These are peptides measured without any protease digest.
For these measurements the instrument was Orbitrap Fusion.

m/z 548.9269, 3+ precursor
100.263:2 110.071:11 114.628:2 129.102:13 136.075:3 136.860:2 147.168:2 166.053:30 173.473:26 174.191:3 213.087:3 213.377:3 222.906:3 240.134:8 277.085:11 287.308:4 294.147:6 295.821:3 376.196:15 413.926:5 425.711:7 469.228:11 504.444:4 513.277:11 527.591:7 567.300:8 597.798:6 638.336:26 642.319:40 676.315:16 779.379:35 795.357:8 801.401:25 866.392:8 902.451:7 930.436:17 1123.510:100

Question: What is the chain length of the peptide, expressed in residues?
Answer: 14 residues in total.

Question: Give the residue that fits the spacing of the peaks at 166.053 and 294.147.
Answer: The residue matching the gap of 128.094 is lysine (K), residue mass 128.095.

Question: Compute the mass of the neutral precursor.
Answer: 1643.759 Da, i.e. (m/z − 1.00728) × 3.

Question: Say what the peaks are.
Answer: 166.053 [y(1) +M[+15.9949]]; 294.147 [y(2) +K]; 795.357 [y(7)]; 866.392 [y(8) +A]; 513.277 [b(4)]; 642.319 [b(5) +E]; 779.379 [b(6) +H]; 425.711 [b(7)++ +A]; 469.228 [b(8)++ +S]; 1123.510 [b(10) +AD]; 676.315 [b(12)++ +VE]; 527.591 [precursor-CH4SO+++]; 110.071 [imm H]

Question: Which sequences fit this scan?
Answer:
- RNIEEHASADVEKM[+15.9949]: very high

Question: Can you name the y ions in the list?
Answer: y1, y2, y7 and y8.

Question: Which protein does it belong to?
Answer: Ras-related protein Rab-8A (RAB8A, P61006), residues 104 to 117.

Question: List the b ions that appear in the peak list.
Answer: b4, b5, b6, b7, b8, b10 and b12.